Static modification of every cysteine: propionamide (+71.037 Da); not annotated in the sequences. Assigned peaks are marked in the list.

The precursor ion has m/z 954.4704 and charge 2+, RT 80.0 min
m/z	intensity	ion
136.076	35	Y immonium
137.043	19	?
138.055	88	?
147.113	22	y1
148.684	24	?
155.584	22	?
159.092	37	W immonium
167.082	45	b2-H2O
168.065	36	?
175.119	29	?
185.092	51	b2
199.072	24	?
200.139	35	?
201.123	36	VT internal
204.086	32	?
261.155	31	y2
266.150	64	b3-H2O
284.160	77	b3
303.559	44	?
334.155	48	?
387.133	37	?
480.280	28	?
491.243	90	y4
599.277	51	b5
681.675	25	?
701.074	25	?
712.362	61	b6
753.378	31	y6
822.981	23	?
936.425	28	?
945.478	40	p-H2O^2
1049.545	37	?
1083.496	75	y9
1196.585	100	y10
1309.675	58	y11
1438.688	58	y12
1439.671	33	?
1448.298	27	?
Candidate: PSVWELLNSEYVTENK (very high)
Formula: C86H130N20O29
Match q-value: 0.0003
Protein match: Epiplakin 1 (EPPK1, A0A3Q1LMV9)
Location: 2118-2133

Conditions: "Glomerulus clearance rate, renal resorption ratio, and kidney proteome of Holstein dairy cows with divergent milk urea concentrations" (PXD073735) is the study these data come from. The sample analysed here came from Bos taurus. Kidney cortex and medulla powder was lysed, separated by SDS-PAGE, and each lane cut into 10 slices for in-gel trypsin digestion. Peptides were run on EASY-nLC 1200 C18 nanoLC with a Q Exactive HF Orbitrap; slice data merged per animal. The sample: strain: German Holstein; material: kidney cortex and medulla; medium: total mixed ration, 15% crude protein. The sample was digested using trypsin. The spectra were recorded on Q Exactive HF.